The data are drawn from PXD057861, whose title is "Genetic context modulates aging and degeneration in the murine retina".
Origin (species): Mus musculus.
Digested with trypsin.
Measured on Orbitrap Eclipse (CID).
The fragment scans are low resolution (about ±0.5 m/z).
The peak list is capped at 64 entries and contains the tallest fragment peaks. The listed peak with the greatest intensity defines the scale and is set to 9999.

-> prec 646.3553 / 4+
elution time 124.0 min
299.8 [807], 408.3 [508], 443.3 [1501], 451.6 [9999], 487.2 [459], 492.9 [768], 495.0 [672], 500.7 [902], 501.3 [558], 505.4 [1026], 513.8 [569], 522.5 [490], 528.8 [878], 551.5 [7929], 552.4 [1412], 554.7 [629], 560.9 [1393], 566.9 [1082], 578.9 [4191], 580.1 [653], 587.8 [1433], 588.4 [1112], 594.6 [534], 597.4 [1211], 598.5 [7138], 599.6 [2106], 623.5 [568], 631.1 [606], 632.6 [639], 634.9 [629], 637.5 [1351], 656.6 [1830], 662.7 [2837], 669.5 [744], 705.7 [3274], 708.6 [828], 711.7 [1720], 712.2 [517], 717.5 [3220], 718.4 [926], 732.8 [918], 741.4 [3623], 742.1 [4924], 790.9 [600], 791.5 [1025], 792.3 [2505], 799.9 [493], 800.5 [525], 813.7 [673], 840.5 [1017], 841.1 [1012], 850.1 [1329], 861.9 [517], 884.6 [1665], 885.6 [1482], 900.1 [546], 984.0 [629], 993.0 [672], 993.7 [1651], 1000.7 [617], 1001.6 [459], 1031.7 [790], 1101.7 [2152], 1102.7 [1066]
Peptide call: (+304.21)-LSPDPWTPETGLVTDAFK(+304.21)
Chance of being right: 0.99
Close rivals: n/a
Calculated mass: 2581.3925 Da
Precursor error: -0.2 ppm
Matched intensity: 41%
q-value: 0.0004
Source protein: Fatty acid CoA ligase Acsl3 (Acsl3, Q9CZW4)
Protein positions: 682-699
Protein's organism: Mus musculus
Measured neutral mass: 2581.392 Da
Residues the ladder does not order: L1-S2, P3-D4, P5-W6, P8-L12, F17-K18
Fragment matches:
- 598.5: y2 +FK(+304.21)
- 299.8: y2^2
- 669.5: y3 +A
- 885.6: y5 +TD
- 443.3: y5^2
- 492.9: y6^2 +V
- 741.4: y11^2
- 792.3: y12^2 +T
- 505.4: b2 +(+304.21)-LS
- 717.5: b4 +PD
- 1000.7: b6 +PW
- 1101.7: b7 +T
- 551.5: b7^2
- 799.9: b12^2
- 900.1: b14^2 +VT
- 993.0: b16^2 +DA
- 840.5: b13-H2O^2
- 599.6: y2 isotope
- 718.4: b4 isotope
- 1001.6: b6 isotope
- 1102.7: b7 isotope